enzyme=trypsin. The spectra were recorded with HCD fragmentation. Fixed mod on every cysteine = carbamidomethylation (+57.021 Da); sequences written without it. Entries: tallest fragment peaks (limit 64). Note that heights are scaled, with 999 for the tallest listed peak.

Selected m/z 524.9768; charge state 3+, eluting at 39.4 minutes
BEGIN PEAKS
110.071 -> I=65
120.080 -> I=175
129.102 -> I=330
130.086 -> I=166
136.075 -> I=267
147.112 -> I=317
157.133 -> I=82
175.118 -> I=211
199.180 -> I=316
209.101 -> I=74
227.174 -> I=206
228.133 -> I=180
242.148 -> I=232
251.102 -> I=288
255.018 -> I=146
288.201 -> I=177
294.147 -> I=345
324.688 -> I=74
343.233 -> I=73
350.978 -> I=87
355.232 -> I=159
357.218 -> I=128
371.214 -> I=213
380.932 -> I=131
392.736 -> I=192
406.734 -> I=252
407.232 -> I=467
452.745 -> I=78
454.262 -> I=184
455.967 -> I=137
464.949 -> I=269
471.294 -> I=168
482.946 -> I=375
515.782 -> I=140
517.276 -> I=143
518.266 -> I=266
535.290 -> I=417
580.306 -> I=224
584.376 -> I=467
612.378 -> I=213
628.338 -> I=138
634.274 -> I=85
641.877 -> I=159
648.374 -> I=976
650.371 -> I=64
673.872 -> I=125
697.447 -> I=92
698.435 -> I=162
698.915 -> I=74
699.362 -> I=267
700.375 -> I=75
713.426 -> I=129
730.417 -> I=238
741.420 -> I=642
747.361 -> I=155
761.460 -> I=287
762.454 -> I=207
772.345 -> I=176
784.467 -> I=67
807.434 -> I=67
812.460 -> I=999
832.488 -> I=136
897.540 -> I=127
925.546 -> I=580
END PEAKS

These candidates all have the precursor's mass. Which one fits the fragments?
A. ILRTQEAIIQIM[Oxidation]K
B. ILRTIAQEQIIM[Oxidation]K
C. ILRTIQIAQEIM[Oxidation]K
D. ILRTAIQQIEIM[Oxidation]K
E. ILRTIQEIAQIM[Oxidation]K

A, peptide ILRTQEAIIQIM[Oxidation]K. b and y ions with a match: 17 for A, 9 for B, 6 for C, 6 for D and 7 for E.

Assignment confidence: 0.99
What each peak is: b7 (812.46); y5 (648.37); b6 (741.42); b8 (925.55); y5-CH4SO (584.38); y3 (407.23); y4 (535.29); y2 (294.15); y1-H2O (129.10); y1 (147.11); a2 (199.18); y6 (761.46); y4-NH3 (518.27); b7++ (406.73); y12++ (730.42); internal-IQ (242.15); b5 (612.38); b6++ (371.21); b2 (227.17); y4-CH4SO (471.29); y1-NH3 (130.09); internal-IIQ (355.23); y11-CH4SO++ (641.88); y4-H2O (517.28); y7 (832.49); a6 (713.43); y8-CH4SO (897.54); y11++ (673.87); y5++ (324.69); y3-CH4SO (343.23); a7 (784.47)